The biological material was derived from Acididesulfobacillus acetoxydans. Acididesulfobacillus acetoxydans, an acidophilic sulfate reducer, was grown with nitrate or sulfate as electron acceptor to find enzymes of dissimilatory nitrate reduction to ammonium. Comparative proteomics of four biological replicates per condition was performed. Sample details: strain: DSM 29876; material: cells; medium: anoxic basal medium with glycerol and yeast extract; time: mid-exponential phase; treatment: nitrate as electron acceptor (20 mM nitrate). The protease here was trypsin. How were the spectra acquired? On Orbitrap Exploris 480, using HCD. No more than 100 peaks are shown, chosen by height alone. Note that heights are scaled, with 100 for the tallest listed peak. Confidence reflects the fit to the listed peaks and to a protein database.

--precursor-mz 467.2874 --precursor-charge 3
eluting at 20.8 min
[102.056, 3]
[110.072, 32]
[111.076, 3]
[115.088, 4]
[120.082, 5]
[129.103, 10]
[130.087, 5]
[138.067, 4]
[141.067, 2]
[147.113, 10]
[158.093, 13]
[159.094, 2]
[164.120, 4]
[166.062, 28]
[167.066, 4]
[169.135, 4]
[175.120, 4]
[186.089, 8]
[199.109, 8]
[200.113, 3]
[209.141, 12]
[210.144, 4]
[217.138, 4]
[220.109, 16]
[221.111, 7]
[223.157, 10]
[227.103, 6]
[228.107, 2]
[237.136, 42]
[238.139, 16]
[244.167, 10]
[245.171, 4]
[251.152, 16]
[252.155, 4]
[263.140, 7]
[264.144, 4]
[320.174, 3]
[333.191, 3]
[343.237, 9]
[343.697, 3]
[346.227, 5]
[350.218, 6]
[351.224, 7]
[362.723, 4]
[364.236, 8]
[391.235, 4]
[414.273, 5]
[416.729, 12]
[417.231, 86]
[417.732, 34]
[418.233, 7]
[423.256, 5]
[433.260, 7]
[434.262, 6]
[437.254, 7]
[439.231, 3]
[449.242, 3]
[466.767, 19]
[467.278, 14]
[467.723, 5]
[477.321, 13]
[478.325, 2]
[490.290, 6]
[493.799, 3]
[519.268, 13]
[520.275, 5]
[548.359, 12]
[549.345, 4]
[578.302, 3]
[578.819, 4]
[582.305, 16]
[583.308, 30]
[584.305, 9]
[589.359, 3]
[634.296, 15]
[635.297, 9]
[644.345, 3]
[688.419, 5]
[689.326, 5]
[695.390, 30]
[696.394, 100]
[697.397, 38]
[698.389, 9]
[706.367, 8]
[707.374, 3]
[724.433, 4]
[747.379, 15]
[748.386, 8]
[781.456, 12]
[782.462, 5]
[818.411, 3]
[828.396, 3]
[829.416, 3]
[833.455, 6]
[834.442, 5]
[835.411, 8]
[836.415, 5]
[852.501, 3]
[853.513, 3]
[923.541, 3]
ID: HLIIAAGGT(-18.01)GLAPVK, probability 85% or something unlisted, probability 15%
Modifications: dehydration on T9 | Molecular formula: C65H110N18O16 | Precursor error: +4.0 ppm | Bond coverage: 10 of 14 | Residues the ladder does not order: H1-L2, G8-G10, P13-V14
Matched peaks:
imm. H 110.072
imm. H 13C 111.076
y1-H2O 129.103
y1-NH3 130.087
y1 147.113
internal AGG 186.089
a2 223.157
b2 251.152
b2 13C 252.155
y3 343.237
b3-H2O 346.227
y8^2 362.723
b3 364.236
y9^2 391.235
y4 414.273
b10^2 437.254
b4 477.321
b4 13C 478.325
b11^2 493.799
b5 548.359
y8 724.433
y9 781.456
y9 13C 782.462
y10 852.501
y10 13C 853.513
y11 923.541